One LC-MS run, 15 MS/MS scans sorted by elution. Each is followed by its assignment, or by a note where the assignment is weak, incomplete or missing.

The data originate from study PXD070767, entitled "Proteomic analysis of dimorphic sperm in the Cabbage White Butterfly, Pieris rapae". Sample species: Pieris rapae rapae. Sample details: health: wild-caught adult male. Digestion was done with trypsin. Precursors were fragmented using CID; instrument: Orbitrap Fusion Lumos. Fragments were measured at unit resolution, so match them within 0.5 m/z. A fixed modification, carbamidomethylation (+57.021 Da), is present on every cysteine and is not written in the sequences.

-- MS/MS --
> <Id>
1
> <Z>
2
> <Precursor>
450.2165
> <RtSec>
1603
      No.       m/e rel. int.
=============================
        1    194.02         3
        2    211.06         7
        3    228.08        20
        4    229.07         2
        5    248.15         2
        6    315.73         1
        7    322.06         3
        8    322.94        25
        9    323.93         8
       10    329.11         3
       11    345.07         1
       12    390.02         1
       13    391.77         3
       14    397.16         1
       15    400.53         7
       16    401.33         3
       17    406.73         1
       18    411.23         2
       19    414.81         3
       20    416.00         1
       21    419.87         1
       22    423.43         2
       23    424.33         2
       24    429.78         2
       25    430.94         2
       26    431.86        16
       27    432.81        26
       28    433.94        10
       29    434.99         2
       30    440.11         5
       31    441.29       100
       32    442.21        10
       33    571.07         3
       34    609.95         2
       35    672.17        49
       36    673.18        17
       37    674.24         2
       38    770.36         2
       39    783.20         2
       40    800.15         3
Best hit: VQTCYTK (confidence 0.85); or other (confidence 0.15)
Calculated monoisotopic mass: 898.4219 Da
Order taken from the database: C4-Y5, T6-K7
Peak labels:
211.06,b2-NH3
228.08,b2
248.15,y2
329.11,b3
391.77,y6-H2O²⁺
400.53,y6²⁺
441.29,parent-H2O²⁺
571.07,y4
672.17,y5
673.18,y5 isotope
800.15,y6

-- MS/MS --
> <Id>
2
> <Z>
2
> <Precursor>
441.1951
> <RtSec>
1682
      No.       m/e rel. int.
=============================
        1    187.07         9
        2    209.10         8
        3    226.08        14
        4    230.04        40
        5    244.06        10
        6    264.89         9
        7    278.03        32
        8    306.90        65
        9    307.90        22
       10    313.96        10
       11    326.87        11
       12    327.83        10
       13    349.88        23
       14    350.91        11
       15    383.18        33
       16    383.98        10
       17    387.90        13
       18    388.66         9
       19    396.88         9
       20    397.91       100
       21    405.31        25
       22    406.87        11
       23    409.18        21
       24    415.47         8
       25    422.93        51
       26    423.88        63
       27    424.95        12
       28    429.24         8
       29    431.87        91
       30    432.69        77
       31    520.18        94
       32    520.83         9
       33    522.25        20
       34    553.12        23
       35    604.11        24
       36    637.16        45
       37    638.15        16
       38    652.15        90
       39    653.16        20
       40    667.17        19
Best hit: TQVCDMK (confidence 0.25); or other (confidence 0.75)
Peak labels:
230.04,b2
278.03,y2
431.87,parent-H2O²⁺
553.12,y4
604.11,b5
652.15,y5
653.16,y5 isotope

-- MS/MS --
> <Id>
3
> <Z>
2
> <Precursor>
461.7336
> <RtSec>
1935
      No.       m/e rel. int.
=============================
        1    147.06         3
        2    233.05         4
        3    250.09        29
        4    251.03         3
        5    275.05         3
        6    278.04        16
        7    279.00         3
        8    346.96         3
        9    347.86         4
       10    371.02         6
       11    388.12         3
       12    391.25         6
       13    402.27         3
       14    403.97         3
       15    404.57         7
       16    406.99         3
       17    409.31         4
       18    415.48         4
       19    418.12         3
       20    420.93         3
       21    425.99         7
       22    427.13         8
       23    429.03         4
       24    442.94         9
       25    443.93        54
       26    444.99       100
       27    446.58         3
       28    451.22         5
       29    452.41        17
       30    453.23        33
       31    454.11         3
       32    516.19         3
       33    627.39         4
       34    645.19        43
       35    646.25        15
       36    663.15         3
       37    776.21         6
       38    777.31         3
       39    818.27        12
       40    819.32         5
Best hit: NYEQLQK (confidence 0.90)
Calculated monoisotopic mass: 921.4556 Da
Order taken from the database: none
Peak labels:
147.06,y1
250.09,a2
275.05,y2
278.04,b2
371.02,y3-NH3
388.12,y3
404.57,y6²⁺
406.99,b3
452.41,parent-H2O²⁺
516.19,y4
645.19,y5
646.25,y5 isotope
776.21,b6
777.31,b6 isotope

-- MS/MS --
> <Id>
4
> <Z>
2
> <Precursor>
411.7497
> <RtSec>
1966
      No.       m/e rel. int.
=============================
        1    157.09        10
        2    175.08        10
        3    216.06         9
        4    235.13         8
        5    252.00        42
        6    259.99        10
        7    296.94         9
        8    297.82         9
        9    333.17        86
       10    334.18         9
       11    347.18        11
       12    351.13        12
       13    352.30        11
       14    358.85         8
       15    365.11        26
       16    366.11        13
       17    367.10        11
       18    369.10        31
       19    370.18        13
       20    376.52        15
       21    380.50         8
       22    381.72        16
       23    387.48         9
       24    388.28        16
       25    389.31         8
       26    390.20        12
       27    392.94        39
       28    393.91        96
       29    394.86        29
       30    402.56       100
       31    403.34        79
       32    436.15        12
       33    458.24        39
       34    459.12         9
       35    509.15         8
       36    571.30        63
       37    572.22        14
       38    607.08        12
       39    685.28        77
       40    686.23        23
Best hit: HNIAVIR (confidence 0.90)
Calculated monoisotopic mass: 821.4872 Da
Order taken from the database: V5-I6
Peak labels:
157.09,y1-H2O
175.08,y1
252.00,b2
347.18,b3-H2O
365.11,b3
369.10,y3-H2O
402.56,parent-H2O²⁺
436.15,b4
458.24,y4
459.12,y4 isotope
571.30,y5
572.22,y5 isotope
685.28,y6
686.23,y6 isotope

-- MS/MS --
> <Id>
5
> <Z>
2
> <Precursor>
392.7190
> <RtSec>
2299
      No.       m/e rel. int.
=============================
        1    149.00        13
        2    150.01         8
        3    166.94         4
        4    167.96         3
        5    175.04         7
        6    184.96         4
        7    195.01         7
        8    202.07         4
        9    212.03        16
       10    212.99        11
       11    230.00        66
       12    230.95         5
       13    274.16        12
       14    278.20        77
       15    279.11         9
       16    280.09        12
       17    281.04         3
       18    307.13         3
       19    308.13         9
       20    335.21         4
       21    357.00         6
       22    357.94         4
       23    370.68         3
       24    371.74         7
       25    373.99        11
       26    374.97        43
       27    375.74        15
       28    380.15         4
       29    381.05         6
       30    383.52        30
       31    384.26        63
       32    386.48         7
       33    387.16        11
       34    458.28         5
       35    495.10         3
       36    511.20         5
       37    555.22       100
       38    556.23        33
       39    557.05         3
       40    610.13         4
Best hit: DNPALVR (confidence 0.95)
Calculated monoisotopic mass: 783.4239 Da
Order taken from the database: none
Peak labels:
175.04,y1
202.07,a2
212.03,b2-H2O
230.00,b2
274.16,y2
278.20,y5²⁺
335.21,y6²⁺
380.15,b4-H2O
381.05,b4-NH3
383.52,parent-H2O²⁺
387.16,y3
458.28,y4
511.20,b5
555.22,y5
556.23,y5 isotope
610.13,b6

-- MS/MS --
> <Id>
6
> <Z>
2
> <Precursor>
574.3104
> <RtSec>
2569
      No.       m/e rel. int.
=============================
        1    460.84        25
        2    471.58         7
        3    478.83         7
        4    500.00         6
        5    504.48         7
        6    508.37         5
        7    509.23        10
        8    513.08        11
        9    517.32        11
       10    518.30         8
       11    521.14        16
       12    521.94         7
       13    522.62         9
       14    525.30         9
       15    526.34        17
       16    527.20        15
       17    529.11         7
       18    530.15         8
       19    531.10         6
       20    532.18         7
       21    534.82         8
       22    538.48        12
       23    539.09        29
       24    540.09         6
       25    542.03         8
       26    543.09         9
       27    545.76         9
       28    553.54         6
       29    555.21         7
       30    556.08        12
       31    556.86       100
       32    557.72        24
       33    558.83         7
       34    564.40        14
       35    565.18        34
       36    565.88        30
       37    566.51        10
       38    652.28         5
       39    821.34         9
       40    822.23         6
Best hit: AGVVAMTQTAAK (confidence 0.60); or other (confidence 0.40)
Peak labels:
460.84,y9²⁺
539.09,y11²⁺
565.18,parent-H2O²⁺
821.34,y8
822.23,y8 isotope

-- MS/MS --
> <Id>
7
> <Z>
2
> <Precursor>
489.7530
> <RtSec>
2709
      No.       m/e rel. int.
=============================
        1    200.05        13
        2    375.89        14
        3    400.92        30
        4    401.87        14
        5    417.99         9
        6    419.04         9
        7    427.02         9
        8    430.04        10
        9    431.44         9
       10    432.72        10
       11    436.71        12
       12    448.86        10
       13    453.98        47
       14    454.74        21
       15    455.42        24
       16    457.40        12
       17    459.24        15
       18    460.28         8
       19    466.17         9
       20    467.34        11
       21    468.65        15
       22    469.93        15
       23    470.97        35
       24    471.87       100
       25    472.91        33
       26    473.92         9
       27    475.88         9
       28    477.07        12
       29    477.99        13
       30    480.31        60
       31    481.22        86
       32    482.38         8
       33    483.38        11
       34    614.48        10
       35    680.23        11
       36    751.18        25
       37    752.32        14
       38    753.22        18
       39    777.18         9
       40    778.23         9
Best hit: NLAQVYDR (confidence 0.50); or other (confidence 0.50)
Peak labels:
200.05,a2
432.72,y7²⁺
481.22,parent-H2O²⁺
680.23,y5
751.18,y6
752.32,y6 isotope

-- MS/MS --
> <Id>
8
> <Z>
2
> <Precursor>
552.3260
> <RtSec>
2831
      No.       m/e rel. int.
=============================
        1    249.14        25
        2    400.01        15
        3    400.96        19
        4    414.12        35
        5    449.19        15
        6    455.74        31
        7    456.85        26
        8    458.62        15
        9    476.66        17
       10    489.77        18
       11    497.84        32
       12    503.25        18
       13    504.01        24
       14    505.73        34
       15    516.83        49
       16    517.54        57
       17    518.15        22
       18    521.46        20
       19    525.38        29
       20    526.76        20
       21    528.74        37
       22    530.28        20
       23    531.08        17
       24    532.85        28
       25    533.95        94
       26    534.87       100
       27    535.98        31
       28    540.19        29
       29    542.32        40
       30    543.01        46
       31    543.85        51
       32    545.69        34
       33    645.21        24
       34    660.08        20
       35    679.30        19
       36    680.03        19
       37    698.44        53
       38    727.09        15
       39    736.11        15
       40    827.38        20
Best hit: YLDGLKPVAK (confidence 0.50); or other (confidence 0.50)
Peak labels:
249.14,a2
414.12,y4 or y8²⁺
449.19,b4
525.38,y5-NH3
542.32,y5
543.01,parent-H2O²⁺
827.38,y8

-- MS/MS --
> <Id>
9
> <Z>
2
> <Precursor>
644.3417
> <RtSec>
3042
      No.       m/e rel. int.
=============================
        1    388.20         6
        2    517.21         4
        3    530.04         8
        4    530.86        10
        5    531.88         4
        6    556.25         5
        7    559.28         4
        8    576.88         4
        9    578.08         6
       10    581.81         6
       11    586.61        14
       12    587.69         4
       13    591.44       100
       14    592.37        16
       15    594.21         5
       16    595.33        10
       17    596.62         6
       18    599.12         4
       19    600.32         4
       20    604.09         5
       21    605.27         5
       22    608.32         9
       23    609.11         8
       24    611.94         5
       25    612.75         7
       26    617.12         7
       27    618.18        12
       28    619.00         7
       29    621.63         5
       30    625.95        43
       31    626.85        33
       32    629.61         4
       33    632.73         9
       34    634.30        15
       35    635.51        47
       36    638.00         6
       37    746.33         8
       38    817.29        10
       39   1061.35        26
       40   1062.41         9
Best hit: DEPVTEKTLQK (confidence 0.50); or other (confidence 0.50)
Peak labels:
388.20,y3
586.61,y10²⁺
635.51,parent-H2O²⁺
746.33,y6

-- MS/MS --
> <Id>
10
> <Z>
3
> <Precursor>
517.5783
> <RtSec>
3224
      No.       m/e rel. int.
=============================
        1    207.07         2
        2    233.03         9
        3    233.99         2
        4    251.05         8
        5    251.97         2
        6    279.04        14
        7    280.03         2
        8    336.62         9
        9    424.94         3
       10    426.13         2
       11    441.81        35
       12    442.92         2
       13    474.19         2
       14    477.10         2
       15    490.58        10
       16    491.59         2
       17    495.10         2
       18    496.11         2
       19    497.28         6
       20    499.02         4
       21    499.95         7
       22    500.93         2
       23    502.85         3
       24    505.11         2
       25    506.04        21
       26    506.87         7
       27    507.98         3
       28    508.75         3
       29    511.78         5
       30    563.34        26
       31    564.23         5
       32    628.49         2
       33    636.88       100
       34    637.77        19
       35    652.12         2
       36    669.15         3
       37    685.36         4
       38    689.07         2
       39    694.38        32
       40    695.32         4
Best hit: YDFNEPIPERDR (confidence 0.98)
Calculated monoisotopic mass: 1549.7161 Da
Order taken from the database: P6-I7, P8-D11
Peak labels:
251.05,a2
279.04,b2
336.62,y5²⁺
441.81,y7²⁺
497.28,y8-H2O²⁺
506.04,y8²⁺
511.78,parent-H2O³⁺
563.34,y9²⁺
636.88,y10²⁺
669.15,b5
685.36,y11-H2O²⁺
689.07,b11²⁺
694.38,y11²⁺

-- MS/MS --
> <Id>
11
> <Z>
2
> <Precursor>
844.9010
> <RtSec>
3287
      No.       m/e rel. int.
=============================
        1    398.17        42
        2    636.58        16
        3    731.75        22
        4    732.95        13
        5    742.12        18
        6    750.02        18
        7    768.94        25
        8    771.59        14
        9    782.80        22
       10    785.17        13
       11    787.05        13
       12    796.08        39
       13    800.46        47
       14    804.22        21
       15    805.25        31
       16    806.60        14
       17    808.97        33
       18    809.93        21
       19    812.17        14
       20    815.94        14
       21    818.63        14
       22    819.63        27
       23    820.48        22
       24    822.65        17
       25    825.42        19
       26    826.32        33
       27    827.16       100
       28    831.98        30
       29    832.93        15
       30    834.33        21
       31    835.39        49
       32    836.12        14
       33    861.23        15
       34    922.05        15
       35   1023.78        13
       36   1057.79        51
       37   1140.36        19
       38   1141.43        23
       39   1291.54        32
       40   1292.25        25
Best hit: unknown

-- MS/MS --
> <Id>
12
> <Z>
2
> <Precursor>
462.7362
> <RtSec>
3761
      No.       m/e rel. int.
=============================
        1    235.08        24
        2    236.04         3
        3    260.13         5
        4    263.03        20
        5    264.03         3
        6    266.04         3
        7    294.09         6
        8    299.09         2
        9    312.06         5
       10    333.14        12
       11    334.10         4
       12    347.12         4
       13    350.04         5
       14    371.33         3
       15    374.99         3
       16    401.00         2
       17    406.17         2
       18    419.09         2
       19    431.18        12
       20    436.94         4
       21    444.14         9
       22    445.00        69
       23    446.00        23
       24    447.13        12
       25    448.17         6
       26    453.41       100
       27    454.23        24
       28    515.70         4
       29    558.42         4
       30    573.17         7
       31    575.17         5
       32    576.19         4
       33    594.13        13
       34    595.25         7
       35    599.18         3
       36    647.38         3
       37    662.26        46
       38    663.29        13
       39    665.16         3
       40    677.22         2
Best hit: DFSSIDIK (confidence 0.65); or other (confidence 0.35)
Peak labels:
235.08,a2
260.13,y2
263.03,b2
350.04,b3
419.09,b4-H2O
453.41,parent-H2O²⁺
575.17,y5
662.26,y6
663.29,y6 isotope
665.16,b6

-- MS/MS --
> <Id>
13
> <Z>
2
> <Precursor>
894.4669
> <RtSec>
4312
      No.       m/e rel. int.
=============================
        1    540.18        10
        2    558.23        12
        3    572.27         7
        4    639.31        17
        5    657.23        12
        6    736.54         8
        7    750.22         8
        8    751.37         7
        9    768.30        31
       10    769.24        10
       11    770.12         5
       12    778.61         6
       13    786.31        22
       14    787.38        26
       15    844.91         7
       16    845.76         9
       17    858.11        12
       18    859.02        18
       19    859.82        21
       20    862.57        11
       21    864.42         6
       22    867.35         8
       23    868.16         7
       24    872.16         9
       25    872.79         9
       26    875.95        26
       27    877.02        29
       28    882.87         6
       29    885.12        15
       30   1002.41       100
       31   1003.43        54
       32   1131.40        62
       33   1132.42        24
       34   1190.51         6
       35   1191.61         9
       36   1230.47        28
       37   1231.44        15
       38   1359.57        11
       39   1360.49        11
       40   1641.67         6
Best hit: TITLEVEPSDTIENVK (confidence 0.90)
Calculated monoisotopic mass: 1786.9200 Da
Order taken from the database: T1-I2, T3-L4, P8-V15
Peak labels:
540.18,b5-H2O
558.23,b5
639.31,b6-H2O
657.23,b6
768.30,b7-H2O
769.24,b7-H2O isotope
786.31,b7
787.38,y14²⁺
885.12,parent-H2O²⁺
1002.41,y9
1003.43,y9 isotope
1131.40,y10
1132.42,y10 isotope
1230.47,y11
1231.44,y11 isotope
1359.57,y12
1360.49,y12 isotope
1641.67,b15

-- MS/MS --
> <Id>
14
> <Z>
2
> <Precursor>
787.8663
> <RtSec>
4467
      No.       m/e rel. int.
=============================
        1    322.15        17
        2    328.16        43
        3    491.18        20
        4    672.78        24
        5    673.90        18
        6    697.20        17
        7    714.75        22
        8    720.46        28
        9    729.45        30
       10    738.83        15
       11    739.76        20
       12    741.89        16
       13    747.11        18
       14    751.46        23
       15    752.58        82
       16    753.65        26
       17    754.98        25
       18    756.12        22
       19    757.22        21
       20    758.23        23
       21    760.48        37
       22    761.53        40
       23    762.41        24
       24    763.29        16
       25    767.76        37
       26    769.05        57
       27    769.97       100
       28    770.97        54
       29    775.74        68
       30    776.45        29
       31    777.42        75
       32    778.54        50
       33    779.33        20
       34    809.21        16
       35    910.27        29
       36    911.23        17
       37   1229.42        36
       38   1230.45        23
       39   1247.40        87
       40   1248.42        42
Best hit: DNHCGIASAASYPLV (confidence 0.75); or other (confidence 0.25)
Peak labels:
328.16,y3
491.18,y4
672.78,b13²⁺
697.20,b6
720.46,y7
729.45,b14²⁺
1229.42,b12-H2O
1247.40,b12
1248.42,b12 isotope

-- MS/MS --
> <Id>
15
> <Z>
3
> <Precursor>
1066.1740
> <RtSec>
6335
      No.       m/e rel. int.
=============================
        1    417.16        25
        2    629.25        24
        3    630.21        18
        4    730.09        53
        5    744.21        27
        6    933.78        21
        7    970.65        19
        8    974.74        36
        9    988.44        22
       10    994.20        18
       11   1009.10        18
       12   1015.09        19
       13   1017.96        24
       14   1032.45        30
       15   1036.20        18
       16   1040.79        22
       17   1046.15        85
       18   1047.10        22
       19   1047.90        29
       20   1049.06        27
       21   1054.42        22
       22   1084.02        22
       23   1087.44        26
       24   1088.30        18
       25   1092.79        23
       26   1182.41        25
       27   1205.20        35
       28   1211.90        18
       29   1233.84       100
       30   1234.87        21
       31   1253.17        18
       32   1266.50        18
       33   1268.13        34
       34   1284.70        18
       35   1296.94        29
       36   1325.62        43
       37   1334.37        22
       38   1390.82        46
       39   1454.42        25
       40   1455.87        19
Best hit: IRPDDMEPFYVLCDLSSAGGGWTVIQNR (confidence 0.80); or other (confidence 0.20)
Peak labels:
417.16,y3
629.25,y5
730.09,y6
1084.02,b19²⁺
1087.44,y10
1088.30,y10 isotope
1233.84,b22²⁺
1284.70,b23²⁺
1334.37,b24²⁺
1390.82,b25²⁺
1454.42,b26²⁺